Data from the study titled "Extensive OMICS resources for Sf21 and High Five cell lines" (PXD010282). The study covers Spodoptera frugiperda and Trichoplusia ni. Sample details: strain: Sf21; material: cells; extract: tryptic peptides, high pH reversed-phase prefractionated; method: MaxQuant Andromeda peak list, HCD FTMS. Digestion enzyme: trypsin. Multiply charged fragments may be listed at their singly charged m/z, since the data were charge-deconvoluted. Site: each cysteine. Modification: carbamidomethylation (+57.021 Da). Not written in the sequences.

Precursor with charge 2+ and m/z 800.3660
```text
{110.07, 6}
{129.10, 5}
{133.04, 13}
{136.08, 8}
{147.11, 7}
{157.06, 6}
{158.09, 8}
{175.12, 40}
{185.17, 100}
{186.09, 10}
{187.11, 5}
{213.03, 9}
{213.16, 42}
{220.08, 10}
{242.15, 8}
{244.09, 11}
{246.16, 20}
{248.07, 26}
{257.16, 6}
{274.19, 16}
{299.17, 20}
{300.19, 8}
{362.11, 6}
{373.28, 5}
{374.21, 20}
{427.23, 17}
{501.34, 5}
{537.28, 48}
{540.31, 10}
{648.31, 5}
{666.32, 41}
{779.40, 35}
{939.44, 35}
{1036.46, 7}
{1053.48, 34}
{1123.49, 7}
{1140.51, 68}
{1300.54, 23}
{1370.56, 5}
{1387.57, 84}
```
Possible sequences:
1. LVSCSNCLEYQAR: secure
Backbone bonds with an ion: 11 of 12
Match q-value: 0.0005
Neutral mass: 1598.717 Da
Cleavage: one end was not made by the enzyme
Order taken from the database: L1-V2
Fragment ions:
```text
{110.07, 6} <?>
{129.10, 5} <?>
{133.04, 13} <Imm-C(cam)>
{136.08, 8} <Imm-Y>
{147.11, 7} <?>
{157.06, 6} <?>
{158.09, 8} <y1-17>
{175.12, 40} <y1>
{185.17, 100} <a2>
{186.09, 10} <?>
{187.11, 5} <int. VS>
{213.03, 9} <?>
{213.16, 42} <b2>
{220.08, 10} <int. SC-28>
{242.15, 8} <?>
{244.09, 11} <?>
{246.16, 20} <y2>
{248.07, 26} <int. SC>
{257.16, 6} <?>
{274.19, 16} <?>
{299.17, 20} <?>
{300.19, 8} <b3>
{362.11, 6} <int. CSN>
{373.28, 5} <?>
{374.21, 20} <y3>
{427.23, 17} <?>
{501.34, 5} <?>
{537.28, 48} <y4>
{540.31, 10} <?>
{648.31, 5} <y5-18>
{666.32, 41} <y5>
{779.40, 35} <y6>
{939.44, 35} <y7>
{1036.46, 7} <y8-17>
{1053.48, 34} <y8>
{1123.49, 7} <y9-17>
{1140.51, 68} <y9>
{1300.54, 23} <y10>
{1370.56, 5} <y11-17>
{1387.57, 84} <y11>
```